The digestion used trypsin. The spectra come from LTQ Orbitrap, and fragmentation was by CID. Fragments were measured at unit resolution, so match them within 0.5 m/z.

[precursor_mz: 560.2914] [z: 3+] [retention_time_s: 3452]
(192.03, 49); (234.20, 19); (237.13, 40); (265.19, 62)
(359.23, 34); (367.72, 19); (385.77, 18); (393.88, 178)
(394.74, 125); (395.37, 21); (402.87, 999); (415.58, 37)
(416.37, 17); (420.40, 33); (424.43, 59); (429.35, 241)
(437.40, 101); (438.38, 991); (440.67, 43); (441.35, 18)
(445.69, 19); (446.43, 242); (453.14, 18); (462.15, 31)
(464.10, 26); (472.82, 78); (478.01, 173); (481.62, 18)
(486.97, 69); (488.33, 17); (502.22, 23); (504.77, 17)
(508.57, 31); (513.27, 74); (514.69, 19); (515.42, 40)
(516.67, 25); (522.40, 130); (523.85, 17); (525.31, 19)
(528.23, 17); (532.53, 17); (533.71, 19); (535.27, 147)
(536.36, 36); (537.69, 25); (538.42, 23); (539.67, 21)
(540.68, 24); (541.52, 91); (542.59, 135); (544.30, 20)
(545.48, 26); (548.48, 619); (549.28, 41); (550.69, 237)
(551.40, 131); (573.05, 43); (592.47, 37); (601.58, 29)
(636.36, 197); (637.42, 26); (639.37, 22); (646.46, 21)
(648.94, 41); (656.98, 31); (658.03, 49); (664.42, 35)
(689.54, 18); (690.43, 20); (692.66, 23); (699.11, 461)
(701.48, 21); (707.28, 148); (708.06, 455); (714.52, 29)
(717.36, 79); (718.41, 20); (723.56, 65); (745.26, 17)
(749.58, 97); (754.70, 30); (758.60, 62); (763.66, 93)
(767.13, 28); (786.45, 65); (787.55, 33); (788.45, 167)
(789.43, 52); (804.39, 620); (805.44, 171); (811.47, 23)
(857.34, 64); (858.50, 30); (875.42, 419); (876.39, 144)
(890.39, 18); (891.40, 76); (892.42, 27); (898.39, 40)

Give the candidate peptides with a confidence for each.
YTGRPAAASPATGLMSK
Match confidence: firm, 99%
Could also be: none close

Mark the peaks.
- 237.13: a2
- 265.19: b2
- 393.88: y8-H2O++
- 402.87: y8++
- 429.35: b9-H2O++
- 437.40: y9-H2O++
- 438.38: b9++
- 446.43: y9++
- 522.40: b11++
- 535.27: y5
- 536.36: y5 isotope
- 636.36: y6
- 637.42: y6 isotope
- 707.28: y7
- 708.06: y15++
- 717.36: b7
- 718.41: b7 isotope
- 749.58: y16-H2O++
- 788.45: b8
- 789.43: b8 isotope
- 804.39: y8
- 805.44: y8 isotope
- 875.42: b9
- 876.39: b9 isotope
- 891.40: y9
- 892.42: y9 isotope

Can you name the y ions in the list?
y5, y6, y7, y8, y9 and y15.